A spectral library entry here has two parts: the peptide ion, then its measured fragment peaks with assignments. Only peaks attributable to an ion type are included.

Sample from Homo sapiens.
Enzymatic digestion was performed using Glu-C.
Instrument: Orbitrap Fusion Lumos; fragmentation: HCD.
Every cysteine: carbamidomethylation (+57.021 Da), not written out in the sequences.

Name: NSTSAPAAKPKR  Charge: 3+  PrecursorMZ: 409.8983
87.055 9 a1
141.102 5 AP-CO internal
143.082 5 AA internal
169.097 7 AP internal
171.076 10 ST-H2O internal
174.087 13 a2
175.119 10 y1
189.087 4 ST internal
200.139 5 AK internal
202.082 9 b2
226.155 5 KP internal
240.134 7 APA internal
300.203 4 y5^2
335.722 8 y6^2
368.230 5 PAAK internal
384.248 100 y7^2
400.267 30 y3
419.767 21 y8^2
463.283 22 y9^2
513.807 10 y10^2
528.362 8 y4
557.322 4 y11^2
599.399 17 y5
670.436 15 y6
767.489 40 y7
838.525 4 y8
Est. probability: 99%